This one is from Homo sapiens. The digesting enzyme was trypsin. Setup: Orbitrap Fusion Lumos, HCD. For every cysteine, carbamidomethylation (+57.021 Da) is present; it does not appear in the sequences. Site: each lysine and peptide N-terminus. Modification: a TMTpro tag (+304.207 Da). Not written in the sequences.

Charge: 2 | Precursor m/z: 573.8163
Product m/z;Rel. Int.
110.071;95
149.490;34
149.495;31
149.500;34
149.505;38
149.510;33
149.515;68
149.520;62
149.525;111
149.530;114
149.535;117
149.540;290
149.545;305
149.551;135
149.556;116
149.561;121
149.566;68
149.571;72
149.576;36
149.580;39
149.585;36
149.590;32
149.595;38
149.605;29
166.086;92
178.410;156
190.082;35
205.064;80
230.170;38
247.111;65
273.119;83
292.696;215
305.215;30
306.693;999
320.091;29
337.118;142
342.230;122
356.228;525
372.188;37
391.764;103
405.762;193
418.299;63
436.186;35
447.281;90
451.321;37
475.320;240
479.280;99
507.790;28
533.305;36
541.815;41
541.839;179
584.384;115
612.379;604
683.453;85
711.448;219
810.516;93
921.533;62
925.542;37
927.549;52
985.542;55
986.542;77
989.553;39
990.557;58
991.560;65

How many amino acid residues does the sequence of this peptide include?
The peptide has 8 residues.

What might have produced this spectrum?
LGHVVM[+15.9949]GN 99%

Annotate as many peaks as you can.
Imm-H 110.07, y2 190.08, y3-CH4SO 273.12, intact tag 305.22, y3-NH3 320.09, y3 337.12, b4++ 356.23, y4-CH4SO 372.19, b5++ 405.76, b1 418.30, y4 436.19, b2 475.32, b6++ 479.28, b7++ 507.79, precursor-CH4SO++ 541.82, a3 584.38, b3 612.38, a4 683.45, b4 711.45, b5 810.52

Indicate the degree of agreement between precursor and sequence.
We calculate m/z 573.8167, so the error is -0.6 ppm.

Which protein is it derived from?
Eukaryotic translation initiation factor 3 subunit E (EIF3E, P60228), residues 388 to 395.